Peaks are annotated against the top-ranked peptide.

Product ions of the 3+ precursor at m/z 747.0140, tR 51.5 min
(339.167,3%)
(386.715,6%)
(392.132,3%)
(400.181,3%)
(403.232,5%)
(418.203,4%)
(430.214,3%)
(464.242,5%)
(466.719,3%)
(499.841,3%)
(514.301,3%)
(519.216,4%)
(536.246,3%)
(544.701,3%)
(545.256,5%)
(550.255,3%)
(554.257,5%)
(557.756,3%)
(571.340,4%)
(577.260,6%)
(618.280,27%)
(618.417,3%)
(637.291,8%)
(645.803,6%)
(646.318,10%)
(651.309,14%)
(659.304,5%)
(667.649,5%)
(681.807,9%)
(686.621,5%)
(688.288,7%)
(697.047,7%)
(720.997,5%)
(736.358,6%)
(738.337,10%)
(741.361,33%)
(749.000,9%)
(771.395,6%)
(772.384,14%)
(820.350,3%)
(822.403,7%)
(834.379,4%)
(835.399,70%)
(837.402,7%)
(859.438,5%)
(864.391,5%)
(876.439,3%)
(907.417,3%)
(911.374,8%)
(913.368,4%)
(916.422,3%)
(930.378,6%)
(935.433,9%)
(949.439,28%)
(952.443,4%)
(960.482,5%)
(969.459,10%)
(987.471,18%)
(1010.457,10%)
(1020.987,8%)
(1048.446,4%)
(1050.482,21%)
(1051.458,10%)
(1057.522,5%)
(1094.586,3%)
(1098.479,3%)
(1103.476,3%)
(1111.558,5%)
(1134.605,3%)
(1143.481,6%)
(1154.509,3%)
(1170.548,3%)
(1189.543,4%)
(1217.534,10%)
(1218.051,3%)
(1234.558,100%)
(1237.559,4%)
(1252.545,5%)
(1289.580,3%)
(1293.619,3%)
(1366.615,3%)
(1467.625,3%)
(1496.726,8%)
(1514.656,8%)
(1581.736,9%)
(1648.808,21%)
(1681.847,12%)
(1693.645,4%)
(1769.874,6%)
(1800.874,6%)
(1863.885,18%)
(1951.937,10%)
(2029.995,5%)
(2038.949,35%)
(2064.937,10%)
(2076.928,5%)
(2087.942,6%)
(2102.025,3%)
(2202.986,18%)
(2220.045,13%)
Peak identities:
| m/z | ion |
|---|---|
| 403.232 | y4 |
| 550.255 | y5 |
| 651.309 | y6 |
| 738.337 | y7 |
| 835.399 | y8 |
| 418.203 | y8++ |
| 949.439 | y9 |
| 1050.482 | y10 |
| 1252.545 | y11 |
| 1467.625 | y13 |
| 834.379 | y15++ |
| 659.304 | b6 |
| 772.384 | b7 |
| 987.471 | b9 |
| 1189.543 | b10 |
| 771.395 | y8-CH4SO |
| 466.719 | y9-NH3++ |
| 1234.558 | y11-H2O |
| 618.280 | y11-NH3++ |
| 681.807 | y12-H2O++ |
| 339.167 | b3-NH3 |
| 554.257 | b5-H2O |
| 969.459 | b9-H2O |
| 400.181 | int(TNPS) |
| 519.216 | int(SQW(ox)T) |
Putative peptide: QLNSESLSQW(ox)TNPSTM(ox)ANAK [0.90]
Calculated monoisotopic mass: 2238.0223 Da; Explained intensity: 43%; Backbone bonds with an ion: 11 of 19; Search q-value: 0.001; Protein match: Serpin B5 (SERPINB5, P36952); Position in protein: 249-268; Observed mass: 2238.020 Da; Residues whose order the peaks leave open: Q1-E5, S8-Q9, A17-K20

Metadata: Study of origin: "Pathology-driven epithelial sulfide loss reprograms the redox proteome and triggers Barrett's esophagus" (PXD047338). Sample from Homo sapiens. Peptides were generated by digestion with trypsin. Spectra were acquired on timsTOF Pro 2.